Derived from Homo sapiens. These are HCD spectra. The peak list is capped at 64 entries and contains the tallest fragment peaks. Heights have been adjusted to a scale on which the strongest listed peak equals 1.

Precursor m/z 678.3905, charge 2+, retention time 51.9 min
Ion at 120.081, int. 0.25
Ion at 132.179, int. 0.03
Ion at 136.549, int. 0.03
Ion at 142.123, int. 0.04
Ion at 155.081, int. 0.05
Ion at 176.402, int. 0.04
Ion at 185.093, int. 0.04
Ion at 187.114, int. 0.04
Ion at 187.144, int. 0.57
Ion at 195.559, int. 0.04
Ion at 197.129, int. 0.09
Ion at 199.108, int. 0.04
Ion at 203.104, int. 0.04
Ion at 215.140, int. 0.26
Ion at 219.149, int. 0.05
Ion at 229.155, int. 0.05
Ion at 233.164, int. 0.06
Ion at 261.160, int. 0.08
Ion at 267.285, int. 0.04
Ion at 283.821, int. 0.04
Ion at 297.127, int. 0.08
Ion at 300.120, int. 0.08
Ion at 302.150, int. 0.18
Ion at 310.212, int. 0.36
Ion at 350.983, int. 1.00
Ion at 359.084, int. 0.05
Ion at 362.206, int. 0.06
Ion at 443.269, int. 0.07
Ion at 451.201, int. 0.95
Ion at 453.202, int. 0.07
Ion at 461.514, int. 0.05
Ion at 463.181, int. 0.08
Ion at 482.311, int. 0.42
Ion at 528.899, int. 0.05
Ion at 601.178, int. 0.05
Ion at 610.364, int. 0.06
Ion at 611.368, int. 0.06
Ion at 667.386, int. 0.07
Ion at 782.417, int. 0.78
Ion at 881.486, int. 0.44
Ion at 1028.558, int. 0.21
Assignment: LTLFVN(deam)GQPRPL
Conf.: 0.99
Formula: C63H102N16O17 | Calculated monoisotopic mass: 1354.7609 Da | Share of listed intensity explained: 53% | Bonds covered: 8 of 11 | Source protein: Protein TFG (TFG, Q92734) | Measured neutral mass: 1354.766 Da
Interpreted peaks: 120.081 -> immonium F | 187.144 -> a2 | 197.129 -> b2-H2O | 215.140 -> b2 | 229.155 -> y2 | 233.164 -> internal LF-CO | 261.160 -> internal LF | 310.212 -> b3-H2O | 362.206 -> internal TLF | 482.311 -> y4 | 610.364 -> y5 | 667.386 -> y6 | 782.417 -> y7 | 881.486 -> y8 | 1028.558 -> y9